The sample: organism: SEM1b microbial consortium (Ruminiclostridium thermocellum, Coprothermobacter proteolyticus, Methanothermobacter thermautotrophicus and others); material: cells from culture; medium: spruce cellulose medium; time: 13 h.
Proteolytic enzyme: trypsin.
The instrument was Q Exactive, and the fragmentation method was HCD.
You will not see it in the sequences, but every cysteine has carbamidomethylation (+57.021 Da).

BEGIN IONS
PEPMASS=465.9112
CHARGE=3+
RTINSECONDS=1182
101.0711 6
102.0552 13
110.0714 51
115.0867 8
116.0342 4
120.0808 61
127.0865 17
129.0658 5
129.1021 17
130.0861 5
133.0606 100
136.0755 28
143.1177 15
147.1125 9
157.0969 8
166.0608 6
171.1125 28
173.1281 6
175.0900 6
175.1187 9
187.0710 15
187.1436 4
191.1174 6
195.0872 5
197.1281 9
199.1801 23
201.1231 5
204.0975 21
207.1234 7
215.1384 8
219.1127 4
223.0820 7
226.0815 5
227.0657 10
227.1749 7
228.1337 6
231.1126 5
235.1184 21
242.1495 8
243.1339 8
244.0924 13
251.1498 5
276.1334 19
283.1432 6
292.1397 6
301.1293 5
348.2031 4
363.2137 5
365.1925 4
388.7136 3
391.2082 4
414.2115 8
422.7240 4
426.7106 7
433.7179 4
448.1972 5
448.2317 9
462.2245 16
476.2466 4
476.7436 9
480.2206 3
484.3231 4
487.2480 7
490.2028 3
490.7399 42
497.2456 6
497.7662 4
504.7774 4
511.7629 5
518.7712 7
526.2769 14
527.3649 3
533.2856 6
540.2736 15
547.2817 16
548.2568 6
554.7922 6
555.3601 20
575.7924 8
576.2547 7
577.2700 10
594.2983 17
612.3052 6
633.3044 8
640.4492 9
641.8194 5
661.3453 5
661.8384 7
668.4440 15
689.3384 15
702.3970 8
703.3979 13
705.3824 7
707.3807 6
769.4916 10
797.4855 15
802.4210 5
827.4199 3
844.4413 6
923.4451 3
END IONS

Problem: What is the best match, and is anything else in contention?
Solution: LGAFYHLPHGVAN
Reliability: 0.99
Not ruled out: none close

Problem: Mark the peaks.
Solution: y1 +N = 133.06 | y2 +A = 204.10 | y5 +HGV = 497.25 | y6 +P = 594.30 | y7 +L = 707.38 | y8 +H = 844.44 | y8²⁺ = 422.72 | y12²⁺ = 641.82 | b2 +LG = 171.11 | b3 +A = 242.15 | b6 +FYH = 689.34 | b7 +L = 802.42 | b9²⁺ +PH = 518.77 | b10²⁺ +G = 547.28 | y1-NH3 = 116.03 | y2-NH3 = 187.07 | y5-NH3 = 480.22 | y6-NH3 = 577.27 | y8-NH3 = 827.42 | y8-NH3²⁺ = 414.21 | y12-NH3²⁺ = 633.30 | a2 = 143.12 | a6 = 661.35 | internal GA-CO = 101.07 | internal GA = 129.07 | internal GV-CO = 129.10 | internal GV = 157.10 | internal AF-CO = 191.12 | internal HG = 195.09 | internal PH-CO = 207.12 | internal AF = 219.11 | internal GVA = 228.13 | internal PH = 235.12 | internal HL = 251.15 | internal GAF = 276.13 | internal PHG = 292.14 | internal YH = 301.13 | internal HLP = 348.20 | internal HGVA = 365.19 | internal PHGV = 391.21 | internal FYH = 448.20 | H immonium = 110.07 | F immonium = 120.08 | Y immonium = 136.08

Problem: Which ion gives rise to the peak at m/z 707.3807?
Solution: That's y7 at m/z 707.3807, in other words the last 7 residues (LPHGVAN), charge 1+.

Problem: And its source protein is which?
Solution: Aldehyde-alcohol dehydrogenase (Cthe_0423, A3DCI2, Acetivibrio thermocellus), residues 736 to 748.

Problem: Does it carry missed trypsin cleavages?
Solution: No.